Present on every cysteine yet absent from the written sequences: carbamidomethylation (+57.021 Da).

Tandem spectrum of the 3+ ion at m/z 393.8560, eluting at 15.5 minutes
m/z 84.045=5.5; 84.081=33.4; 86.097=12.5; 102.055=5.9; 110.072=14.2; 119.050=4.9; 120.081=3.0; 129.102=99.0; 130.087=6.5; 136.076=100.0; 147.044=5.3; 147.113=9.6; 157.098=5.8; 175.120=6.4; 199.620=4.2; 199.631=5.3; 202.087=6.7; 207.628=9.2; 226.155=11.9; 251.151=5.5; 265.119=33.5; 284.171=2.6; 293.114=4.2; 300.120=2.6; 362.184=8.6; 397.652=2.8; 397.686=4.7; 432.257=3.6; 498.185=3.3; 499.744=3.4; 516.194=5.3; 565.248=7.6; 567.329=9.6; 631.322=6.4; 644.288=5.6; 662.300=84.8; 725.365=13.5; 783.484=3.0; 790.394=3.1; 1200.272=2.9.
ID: YEPKPSDSEK, 0.99
Mass error: +0.5 ppm; Explained intensity: 75%; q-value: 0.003; Measured neutral mass: 1178.546 Da
Fragment assignments: 147.113 is y1, 565.248 is y5, 662.300 is y6, 790.394 is y7, 293.114 is b2, 129.102 is y1-H2O, 130.087 is y1-NH3, 644.288 is y6-H2O, 499.744 is y9-H2O^2, 265.119 is a2, 226.155 is int. PK, 300.120 is int. PSD, 516.194 is int. PSDSE, 84.045 is imm. E-H2O, 84.081 is imm. K-NH3, 102.055 is imm. E, 136.076 is imm. Y

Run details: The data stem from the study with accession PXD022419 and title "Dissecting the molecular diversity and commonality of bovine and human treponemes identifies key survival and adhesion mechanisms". The sample: organism: Treponema phagedenis; material: cell pellet. The proteins underwent trypsin digestion. These spectra were measured on Q Exactive.